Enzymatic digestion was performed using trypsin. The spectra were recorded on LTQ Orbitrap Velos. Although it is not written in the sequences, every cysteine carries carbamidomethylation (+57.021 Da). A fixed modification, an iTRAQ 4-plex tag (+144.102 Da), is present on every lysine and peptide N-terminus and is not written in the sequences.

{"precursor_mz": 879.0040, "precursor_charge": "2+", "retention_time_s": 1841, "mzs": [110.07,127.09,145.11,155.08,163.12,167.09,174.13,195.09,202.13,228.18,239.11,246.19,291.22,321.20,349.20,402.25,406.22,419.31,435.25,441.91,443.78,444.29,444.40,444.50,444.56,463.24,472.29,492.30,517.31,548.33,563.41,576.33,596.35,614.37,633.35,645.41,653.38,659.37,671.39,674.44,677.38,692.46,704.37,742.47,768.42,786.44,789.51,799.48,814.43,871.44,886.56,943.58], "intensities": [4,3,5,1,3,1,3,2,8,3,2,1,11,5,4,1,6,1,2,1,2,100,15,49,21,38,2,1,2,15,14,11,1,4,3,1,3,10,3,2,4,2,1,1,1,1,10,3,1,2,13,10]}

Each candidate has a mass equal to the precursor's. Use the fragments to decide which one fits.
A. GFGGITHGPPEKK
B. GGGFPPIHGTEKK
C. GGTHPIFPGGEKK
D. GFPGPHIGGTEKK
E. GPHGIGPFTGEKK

A = GFGGITHGPPEKK. Matched b and y ions by option: 14 for A, 5 for B, 4 for C, 5 for D and 5 for E.

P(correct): 99%
Explained peaks: 110.07 immonium H; 145.11 tag ion; 174.13 a1; 202.13 b1; 291.22 y1; 321.20 a2; 349.20 b2; 406.22 b3; 435.25 a4; 463.24 b4; 472.29 y6(2+); 548.33 a5; 563.41 y2; 576.33 b5; 596.35 internal PPEK; 659.37 b6-18; 674.44 y3-18; 677.38 b6; 692.46 y3; 786.44 a7; 789.51 y4; 814.43 b7; 886.56 y5; 943.58 y6